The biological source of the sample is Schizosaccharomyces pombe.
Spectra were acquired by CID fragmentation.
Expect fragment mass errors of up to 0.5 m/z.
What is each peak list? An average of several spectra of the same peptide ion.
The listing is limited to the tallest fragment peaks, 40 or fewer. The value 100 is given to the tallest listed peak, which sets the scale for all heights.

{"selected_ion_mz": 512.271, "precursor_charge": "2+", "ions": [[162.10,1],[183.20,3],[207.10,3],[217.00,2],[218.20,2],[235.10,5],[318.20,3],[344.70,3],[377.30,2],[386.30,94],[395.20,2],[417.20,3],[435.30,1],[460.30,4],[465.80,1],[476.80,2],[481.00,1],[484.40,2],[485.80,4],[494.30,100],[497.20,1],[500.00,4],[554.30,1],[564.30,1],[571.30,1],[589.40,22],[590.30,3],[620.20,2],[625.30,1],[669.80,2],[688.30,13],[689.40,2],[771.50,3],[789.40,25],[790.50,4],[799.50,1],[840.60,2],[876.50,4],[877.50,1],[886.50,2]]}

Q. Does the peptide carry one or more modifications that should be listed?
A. No, none.

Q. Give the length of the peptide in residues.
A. 9 amino acid residues.

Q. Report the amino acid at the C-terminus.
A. Residue: lysine (K).

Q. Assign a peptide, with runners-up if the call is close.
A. {"FSTVEEIAK": "very strong, 99%"}

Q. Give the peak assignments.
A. {"207.10": "a2", "235.10": "b2", "318.20": "b3-H2O", "344.70": "y6++", "386.30": "y7-H2O++", "417.20": "b4-H2O", "460.30": "y4", "564.30": "b5", "589.40": "y5", "590.30": "y5 13C", "688.30": "y6", "689.40": "y6 13C", "771.50": "y7-H2O", "789.40": "y7", "790.50": "y7 13C", "876.50": "y8"}

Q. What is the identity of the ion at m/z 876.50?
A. m/z 876.50 = y8; the last 8 residues (STVEEIAK), charge 1+.

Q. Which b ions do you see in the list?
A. b2 and b5.